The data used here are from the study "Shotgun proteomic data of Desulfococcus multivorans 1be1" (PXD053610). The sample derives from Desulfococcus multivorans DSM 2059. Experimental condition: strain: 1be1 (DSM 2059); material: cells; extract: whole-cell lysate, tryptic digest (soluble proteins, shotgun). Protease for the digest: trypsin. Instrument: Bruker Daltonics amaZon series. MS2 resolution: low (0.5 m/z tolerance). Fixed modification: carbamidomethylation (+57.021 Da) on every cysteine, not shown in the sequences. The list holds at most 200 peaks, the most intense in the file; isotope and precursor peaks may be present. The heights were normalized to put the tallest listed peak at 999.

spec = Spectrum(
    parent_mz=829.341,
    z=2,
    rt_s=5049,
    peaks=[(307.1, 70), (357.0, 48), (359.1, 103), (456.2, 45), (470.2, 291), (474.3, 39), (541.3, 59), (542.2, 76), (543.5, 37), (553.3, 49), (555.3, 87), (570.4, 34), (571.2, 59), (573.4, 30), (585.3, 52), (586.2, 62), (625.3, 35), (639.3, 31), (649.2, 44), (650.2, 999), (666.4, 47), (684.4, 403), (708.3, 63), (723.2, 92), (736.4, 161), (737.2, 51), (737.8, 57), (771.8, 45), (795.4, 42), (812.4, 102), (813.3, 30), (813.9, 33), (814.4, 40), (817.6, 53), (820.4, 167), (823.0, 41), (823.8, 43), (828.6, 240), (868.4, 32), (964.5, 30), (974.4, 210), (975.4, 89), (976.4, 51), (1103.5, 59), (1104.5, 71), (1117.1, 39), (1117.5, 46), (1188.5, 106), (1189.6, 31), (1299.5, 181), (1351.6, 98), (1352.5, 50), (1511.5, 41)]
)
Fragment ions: y2 = 307.1, b4 = 359.1, b5 = 456.2, y3 = 470.2, y4 = 541.3, b6 = 555.3, y10++ = 650.2, b7-H2O = 666.4, b7 = 684.4, y12++ = 736.4, y13++ = 771.8, y6 = 814.4, p-H2O++ = 820.4, y7 = 974.4, y7 iso1 = 975.4, y8 = 1103.5, b10 = 1117.5, b11 = 1188.5, b11 iso1 = 1189.6, y10 = 1299.5, b12 = 1351.6, b12 iso1 = 1352.5, b13 = 1511.5
Best hit: DAGDPVECCLAYCK
Confidence: 0.99
Modified residues: only the fixed ones
Molecular formula: C67H104N18O25S3
Explained intensity: 67%
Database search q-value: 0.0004
From protein: imidazole glycerol-phosphate synthase (dsmv_0903, S7U6A6)
Protein's organism: Desulfococcus multivorans
Neutral mass: 1656.667 Da
Order not shown by the fragments: G3-D4, C9-L10